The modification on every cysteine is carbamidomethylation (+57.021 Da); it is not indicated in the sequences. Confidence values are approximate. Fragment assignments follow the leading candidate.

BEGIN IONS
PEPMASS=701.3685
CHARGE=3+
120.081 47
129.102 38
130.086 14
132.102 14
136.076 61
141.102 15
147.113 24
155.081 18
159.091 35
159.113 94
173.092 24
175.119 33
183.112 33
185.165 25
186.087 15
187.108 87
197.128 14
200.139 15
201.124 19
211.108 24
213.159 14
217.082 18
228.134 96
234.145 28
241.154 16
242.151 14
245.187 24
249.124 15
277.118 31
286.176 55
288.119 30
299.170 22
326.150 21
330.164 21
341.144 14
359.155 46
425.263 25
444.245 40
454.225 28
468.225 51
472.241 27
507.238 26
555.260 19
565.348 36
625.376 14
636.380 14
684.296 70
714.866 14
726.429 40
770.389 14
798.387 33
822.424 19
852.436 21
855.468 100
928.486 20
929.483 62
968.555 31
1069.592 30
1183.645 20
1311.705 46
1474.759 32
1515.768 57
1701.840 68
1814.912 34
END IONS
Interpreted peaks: y1+ 175.119, y3+ 425.263, y5+ 625.376, y6+ 726.429, y7+ 855.468, y8+ 968.555, y9+ 1069.592, y10+ 1183.645, y12+ 1311.705, y13+ 1474.759, b2+ 228.134, b3+ 299.170, b17+ 1814.912, y17-NH3++ 929.483, b2-NH3+ 211.108, a2+ 200.139, internal ATD 288.119, internal TDI 330.164, immonium Y 136.076
Best candidate: LNATDIYGANTIETSLHLR, 99%
Modifications: none
Error: +1.6 ppm
Intensity explained: 35%
Bond coverage: 13 of 18
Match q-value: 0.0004
Measured neutral mass: 2101.084 Da
Stretches of unproven order: L1-N2, T4-I6, G8-A9, S15-L16

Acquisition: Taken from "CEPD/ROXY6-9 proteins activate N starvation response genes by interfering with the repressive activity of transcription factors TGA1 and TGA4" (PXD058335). The origin of the sample is Arabidopsis thaliana. Proteins were cut into peptides with trypsin. The experiment used Q Exactive HF as its mass spectrometer. The software merged each recognised isotope cluster into one peak at charge 1.